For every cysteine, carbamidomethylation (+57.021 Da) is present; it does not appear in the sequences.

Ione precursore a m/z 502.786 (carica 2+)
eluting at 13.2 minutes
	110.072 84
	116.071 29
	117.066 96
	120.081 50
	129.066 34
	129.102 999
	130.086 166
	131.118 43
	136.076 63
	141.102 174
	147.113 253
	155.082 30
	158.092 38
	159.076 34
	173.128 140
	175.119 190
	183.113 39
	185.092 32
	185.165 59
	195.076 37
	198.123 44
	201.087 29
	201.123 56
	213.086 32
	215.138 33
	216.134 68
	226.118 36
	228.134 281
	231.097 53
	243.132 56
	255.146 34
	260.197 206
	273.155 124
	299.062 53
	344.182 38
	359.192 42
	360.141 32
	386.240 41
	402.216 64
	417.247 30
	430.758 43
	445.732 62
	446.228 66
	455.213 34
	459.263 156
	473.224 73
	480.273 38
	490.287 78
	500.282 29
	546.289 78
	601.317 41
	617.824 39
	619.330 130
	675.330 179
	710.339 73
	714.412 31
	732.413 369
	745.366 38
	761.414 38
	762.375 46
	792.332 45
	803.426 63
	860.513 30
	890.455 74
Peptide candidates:
* ETLEKEKK: 65%
Ion assignments:
y1	147.113
b2	231.097
b3	344.182
b4	473.224
b5	601.317
y1-H2O	129.102
y1-NH3	130.086
y3-H2O	386.240
b2-H2O	213.086
b4-H2O	455.213

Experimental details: Species: Homo sapiens. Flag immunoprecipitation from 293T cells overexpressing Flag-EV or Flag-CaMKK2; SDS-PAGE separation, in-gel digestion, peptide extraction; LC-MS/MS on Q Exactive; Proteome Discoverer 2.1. Sample details: strain: HEK293T; material: cells; genotype: overexpression of Flag-CaMKK2; treatment: pull-down with bait Flag-CaMKK2; extract: anti-Flag immunoprecipitate. The proteins had been digested by trypsin. The instrument was Q Exactive, and the fragmentation method was HCD.